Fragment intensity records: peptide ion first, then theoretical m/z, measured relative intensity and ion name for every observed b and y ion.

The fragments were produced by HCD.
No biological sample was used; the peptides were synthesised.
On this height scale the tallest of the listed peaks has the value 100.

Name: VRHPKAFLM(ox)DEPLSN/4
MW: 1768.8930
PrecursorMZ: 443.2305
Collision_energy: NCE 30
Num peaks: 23
133.061 100 y1
220.093 33 y2
256.177 12 b2
309.695 4 b5++
345.214 20 b6++
366.208 5 b9+++
393.236 35 b3
404.550 33 b10+++
418.748 8 b7++
430.230 9 y4
447.564 12 b11+++
475.290 31 b8++
479.915 3 b12+++
490.288 2 b4
548.808 32 b9++
606.321 76 b10++
618.383 6 b5
670.843 87 b11++
689.421 3 b6
719.369 10 b12++
775.911 4 b13++
819.427 3 b14++
836.489 3 b7

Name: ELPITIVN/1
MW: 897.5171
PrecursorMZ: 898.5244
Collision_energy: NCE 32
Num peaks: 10
133.061 11 y1
232.129 80 y2
243.134 69 b2
340.187 67 b3
446.261 19 y4
453.271 31 b4
554.318 100 b5
656.398 69 y6
667.403 30 b6
766.471 19 b7

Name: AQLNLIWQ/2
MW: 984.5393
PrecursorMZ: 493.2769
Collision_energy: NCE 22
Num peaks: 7
147.076 94 y1
200.103 15 b2
333.156 100 y2
446.240 18 y3
540.314 42 b5
653.398 46 b6
839.477 24 b7